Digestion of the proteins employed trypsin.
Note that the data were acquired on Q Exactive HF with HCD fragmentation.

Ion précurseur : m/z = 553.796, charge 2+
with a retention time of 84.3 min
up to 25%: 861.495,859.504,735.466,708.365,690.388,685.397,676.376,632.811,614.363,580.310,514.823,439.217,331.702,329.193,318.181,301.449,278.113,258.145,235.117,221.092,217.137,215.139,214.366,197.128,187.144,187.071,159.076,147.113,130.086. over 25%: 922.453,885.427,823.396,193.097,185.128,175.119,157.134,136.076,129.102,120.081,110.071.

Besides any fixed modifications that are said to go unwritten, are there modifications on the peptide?
The answer is no.

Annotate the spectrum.
y1 +R 175.119
y4 +LYE 580.310
y5 +Q 708.365
y6 +D 823.396
y7 +V 922.453
b2 +AL 185.128
a2 157.134
imm. Y 136.076

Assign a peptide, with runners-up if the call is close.
ALVDQLYER
Est. probability: 0.99

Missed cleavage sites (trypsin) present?
Missed cleavages: none.

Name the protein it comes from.
Methylcrotonoyl-CoA carboxylase beta chain, mitochondrial (MCCC2, A0A0B8S051), residues 51 to 59.

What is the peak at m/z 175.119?
That peak, m/z 175.119, is y1: the last residue (R), charge 1+.